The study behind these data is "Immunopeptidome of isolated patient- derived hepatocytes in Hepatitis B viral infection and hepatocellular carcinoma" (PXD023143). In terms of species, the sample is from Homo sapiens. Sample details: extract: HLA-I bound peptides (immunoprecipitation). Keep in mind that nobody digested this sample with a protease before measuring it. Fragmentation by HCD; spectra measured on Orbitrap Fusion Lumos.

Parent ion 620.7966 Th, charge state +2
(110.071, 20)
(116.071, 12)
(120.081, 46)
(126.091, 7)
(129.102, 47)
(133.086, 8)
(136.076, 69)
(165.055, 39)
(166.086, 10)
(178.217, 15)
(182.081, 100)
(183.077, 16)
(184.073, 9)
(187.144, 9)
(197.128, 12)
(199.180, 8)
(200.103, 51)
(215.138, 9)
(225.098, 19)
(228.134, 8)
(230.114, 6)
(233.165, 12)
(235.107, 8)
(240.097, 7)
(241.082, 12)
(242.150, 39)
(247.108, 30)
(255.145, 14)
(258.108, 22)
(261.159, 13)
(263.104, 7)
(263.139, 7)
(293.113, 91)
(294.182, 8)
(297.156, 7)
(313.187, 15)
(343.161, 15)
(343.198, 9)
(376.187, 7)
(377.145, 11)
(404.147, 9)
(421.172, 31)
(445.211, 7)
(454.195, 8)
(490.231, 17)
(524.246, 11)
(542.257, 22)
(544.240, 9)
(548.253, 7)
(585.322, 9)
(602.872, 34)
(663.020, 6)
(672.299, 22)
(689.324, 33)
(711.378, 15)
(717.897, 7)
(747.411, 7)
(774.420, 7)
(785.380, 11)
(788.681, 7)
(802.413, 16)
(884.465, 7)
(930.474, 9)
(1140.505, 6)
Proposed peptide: AQLNDFLQEY
Confidence: firm
PTMs: none; Molecular formula: C56H81N13O19; Calculated mass: 1239.5772 Da; Error: +1.2 ppm; Intensity explained: 62%; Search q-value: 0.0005; Measured neutral mass: 1239.579 Da; Order taken from the database: A1-Q2, N4-D5
Fragment matches:
(110.071, 20) = ?
(116.071, 12) = ?
(120.081, 46) = F immonium
(126.091, 7) = ?
(129.102, 47) = ?
(133.086, 8) = ?
(136.076, 69) = Y immonium
(165.055, 39) = ?
(166.086, 10) = ?
(178.217, 15) = ?
(182.081, 100) = y1
(183.077, 16) = b2-NH3
(184.073, 9) = ?
(187.144, 9) = ?
(197.128, 12) = ?
(199.180, 8) = ?
(200.103, 51) = b2
(215.138, 9) = ?
(225.098, 19) = ?
(228.134, 8) = internal-LN
(230.114, 6) = internal-QE-CO
(233.165, 12) = internal-FL-CO
(235.107, 8) = internal-DF-CO
(240.097, 7) = internal-QE-H2O
(241.082, 12) = ?
(242.150, 39) = internal-QL
(247.108, 30) = ?
(255.145, 14) = ?
(258.108, 22) = internal-QE
(261.159, 13) = internal-FL
(263.104, 7) = internal-DF
(263.139, 7) = ?
(293.113, 91) = y2-H2O
(294.182, 8) = ?
(297.156, 7) = ?
(313.187, 15) = b3
(343.161, 15) = internal-LND
(343.198, 9) = ?
(376.187, 7) = internal-DFL
(377.145, 11) = internal-NDF
(404.147, 9) = ?
(421.172, 31) = y3-H2O
(445.211, 7) = ?
(454.195, 8) = ?
(490.231, 17) = internal-LNDF
(524.246, 11) = b5-H2O
(542.257, 22) = b5
(544.240, 9) = ?
(548.253, 7) = ?
(585.322, 9) = ?
(602.872, 34) = ?
(663.020, 6) = ?
(672.299, 22) = b6-NH3
(689.324, 33) = b6
(711.378, 15) = ?
(717.897, 7) = ?
(747.411, 7) = ?
(774.420, 7) = a7
(785.380, 11) = b7-NH3
(788.681, 7) = ?
(802.413, 16) = b7
(884.465, 7) = ?
(930.474, 9) = b8
(1140.505, 6) = ?